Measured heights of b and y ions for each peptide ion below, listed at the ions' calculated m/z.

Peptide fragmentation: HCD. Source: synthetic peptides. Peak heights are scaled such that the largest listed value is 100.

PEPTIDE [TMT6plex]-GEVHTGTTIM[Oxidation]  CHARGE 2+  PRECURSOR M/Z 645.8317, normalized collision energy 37
166.053 52 y1
279.137 31 y2
287.192 2 b1
377.208 53 b5^2
380.185 3 y3
405.719 47 b6^2
416.234 55 b2
456.243 45 b7^2
506.767 26 b8^2
515.303 100 b3
563.309 7 b9^2
639.302 2 y6
652.362 97 b4
753.409 21 b5
776.361 2 y7
810.431 21 b6
911.478 12 b7
1012.526 7 b8
1125.610 2 b9

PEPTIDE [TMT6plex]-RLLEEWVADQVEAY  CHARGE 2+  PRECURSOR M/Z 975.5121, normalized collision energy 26
182.081 11 y1
253.118 7 y2
382.161 5 y3
386.271 2 b1
481.229 3 y4
499.355 2 b2
578.340 6 b7^2
609.288 8 y5
612.439 4 b3
613.858 4 b8^2
671.372 64 b9^2
735.401 45 b10^2
741.482 6 b4
784.935 46 b11^2
849.457 100 b12^2
870.525 8 b5
884.975 73 b13^2
1056.604 5 b6
1155.672 7 b7
1226.709 4 b8
1341.736 8 b9

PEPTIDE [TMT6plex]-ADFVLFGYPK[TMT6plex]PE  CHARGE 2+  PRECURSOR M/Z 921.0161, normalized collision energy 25
245.113 4 y2
301.207 6 b1
416.234 33 b2
563.303 9 b3
602.371 2 y3
662.371 24 b4
699.424 49 y4
775.455 23 b5
798.963 100 b10^2
847.490 8 b11^2
862.487 9 y5
919.509 24 y6
922.524 23 b6
979.545 11 b7
1066.577 20 y7
1142.608 27 b8
1179.661 18 y8
1278.729 5 y9
1425.798 12 y10
1540.825 3 y11

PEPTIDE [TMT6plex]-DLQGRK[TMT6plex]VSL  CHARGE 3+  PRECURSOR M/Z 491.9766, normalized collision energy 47
132.102 12 y1
219.134 15 y2
345.197 100 b1
400.235 13 b5^2
444.795 2 y6^2
458.281 45 b2
508.824 15 y7^2
565.366 9 y8^2
586.340 19 b3
643.361 12 b4
675.460 5 y4
799.462 13 b5

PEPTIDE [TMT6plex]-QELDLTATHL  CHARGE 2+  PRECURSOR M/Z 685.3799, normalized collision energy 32
269.161 100 y2
358.229 9 b1
370.208 27 y3
441.246 9 y4
442.248 4 y8^2
487.271 12 b2
542.293 9 y5
600.355 10 b3
619.833 28 b9^2
655.377 9 y6
715.382 50 b4
828.466 28 b5
883.488 1 y8
929.514 29 b6
1000.551 37 b7
1101.599 59 b8

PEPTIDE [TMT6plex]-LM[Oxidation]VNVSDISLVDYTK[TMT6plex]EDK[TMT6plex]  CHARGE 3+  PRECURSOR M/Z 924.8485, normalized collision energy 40
343.254 75 b1
376.276 100 y1
489.305 6 y4^2
490.290 26 b2
491.303 30 y2
539.829 8 y5^2
589.358 9 b3
620.345 27 y3
621.361 66 y6^2
678.874 8 y7^2
703.401 23 b4
728.408 9 y8^2
784.950 7 y9^2
802.469 9 b5
828.466 10 y10^2
885.008 11 y11^2
889.501 6 b6
942.522 13 y12^2
977.603 16 y4
986.038 4 y13^2
1004.528 23 b7
1035.572 2 y14^2
1078.651 16 y5
1092.594 2 y15^2
1117.612 5 b8
1204.645 5 b9
1241.714 20 y6
1356.741 20 y7
1455.810 11 y8
1568.894 3 y9
1655.926 7 y10
1694.887 2 b13

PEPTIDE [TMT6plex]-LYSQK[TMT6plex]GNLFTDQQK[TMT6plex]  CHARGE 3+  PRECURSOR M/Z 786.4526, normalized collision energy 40
343.254 87 b1
376.276 80 y1
504.334 39 y2
506.318 46 b2
539.837 18 b5^2
568.347 15 b6^2
593.350 24 b3
625.369 100 b7^2
632.393 83 y3
681.911 36 b8^2
721.408 26 b4
747.420 34 y4
755.445 23 b9^2
805.969 9 b10^2
818.975 7 y10^2
848.468 51 y5
863.482 51 b11^2
883.004 4 y11^2
926.520 11 y12^2
927.512 11 b12^2
991.541 5 b13^2
995.536 39 y6
1008.052 13 y13^2
1078.666 10 b5
1108.620 14 y7
1135.688 4 b6
1222.663 8 y8
1249.730 16 b7
1279.684 21 y9
1362.815 5 b8
1509.883 3 b9
1725.958 5 b11

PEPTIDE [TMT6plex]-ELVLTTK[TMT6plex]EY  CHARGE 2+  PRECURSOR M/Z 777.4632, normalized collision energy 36
359.213 79 b1
472.297 92 b2
571.365 100 b3
622.405 20 b7^2
668.382 27 y3
684.449 63 b4
686.926 40 b8^2
769.429 38 y4
785.497 29 b5
870.477 62 y5
886.545 12 b6
983.561 66 y6
1082.630 35 y7
1195.714 32 y8

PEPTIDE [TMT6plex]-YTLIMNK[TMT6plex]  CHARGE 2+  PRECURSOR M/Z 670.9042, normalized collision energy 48
376.276 32 y1
393.234 74 b1
490.319 25 y2
494.281 100 b2
607.365 61 b3
621.359 25 y3
720.449 18 b4
734.443 8 y4
847.527 3 y5
851.490 2 b5
948.575 3 y6
965.533 1 b6

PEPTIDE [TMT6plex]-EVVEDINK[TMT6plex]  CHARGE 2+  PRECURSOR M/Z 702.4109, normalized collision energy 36
359.213 70 b1
376.276 32 y1
458.281 55 b2
490.319 35 y2
557.350 38 b3
603.403 64 y3
686.392 26 b4
718.430 29 y4
801.419 100 b5
847.472 38 y5
914.503 24 b6
946.541 40 y6
1028.546 16 b7
1045.609 31 y7

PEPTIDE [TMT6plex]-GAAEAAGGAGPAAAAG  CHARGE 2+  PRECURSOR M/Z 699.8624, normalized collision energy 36
147.076 8 y2
218.114 2 y3
287.192 1 b1
289.151 2 y4
358.229 4 b2
429.266 6 b3
457.241 4 y6
514.262 2 y7
558.308 18 b4
629.346 28 b5
700.383 33 b6
757.404 13 b7
814.426 29 b8
885.463 48 b9
942.484 100 b10
1110.574 3 b12
1181.611 1 b13

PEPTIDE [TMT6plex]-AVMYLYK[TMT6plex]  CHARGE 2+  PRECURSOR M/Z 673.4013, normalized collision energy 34
301.207 100 b1
376.276 81 y1
400.276 61 b2
531.316 37 b3
539.339 45 y2
652.423 37 y3
694.380 43 b4
807.464 40 b5
815.486 39 y4
946.527 48 y5
970.527 34 b6
1045.595 21 y6